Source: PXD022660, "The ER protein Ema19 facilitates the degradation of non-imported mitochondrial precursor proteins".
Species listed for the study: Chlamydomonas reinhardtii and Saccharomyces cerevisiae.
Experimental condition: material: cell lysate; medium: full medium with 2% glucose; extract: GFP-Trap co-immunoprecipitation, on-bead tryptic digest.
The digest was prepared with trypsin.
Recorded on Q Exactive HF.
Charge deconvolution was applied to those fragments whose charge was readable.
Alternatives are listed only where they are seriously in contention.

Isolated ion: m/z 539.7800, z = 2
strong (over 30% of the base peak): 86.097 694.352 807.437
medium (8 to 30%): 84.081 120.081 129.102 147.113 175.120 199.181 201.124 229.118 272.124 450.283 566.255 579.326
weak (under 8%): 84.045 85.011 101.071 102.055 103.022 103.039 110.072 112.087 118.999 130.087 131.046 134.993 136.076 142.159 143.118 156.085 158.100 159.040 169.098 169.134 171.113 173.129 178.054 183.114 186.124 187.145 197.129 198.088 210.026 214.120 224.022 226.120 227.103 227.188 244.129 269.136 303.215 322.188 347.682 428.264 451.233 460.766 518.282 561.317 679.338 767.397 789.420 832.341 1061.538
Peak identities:
175.12 y1
579.33 y4
694.35 y5
347.68 y5^2+
807.44 y6
272.12 b3
561.32 y4-H2O
789.42 y6-H2O
129.10 a2
244.13 a3
201.12 internal DL-CO
229.12 internal DL
84.05 Q-NH3 immonium
86.10 L/I immonium
101.07 Q immonium
112.09 R-NH3 immonium
136.08 Y immonium
Likeliest peptide: GVDLDQLYR 90%
Chemical formula: C47H75N13O16 | Monoisotopic mass: 1077.5455 Da | Error: -0.0 ppm | Explained intensity: 61% | Bonds covered: 4 of 8 | Species: Chlamydomonas reinhardtii | Neutral mass: 1077.545 Da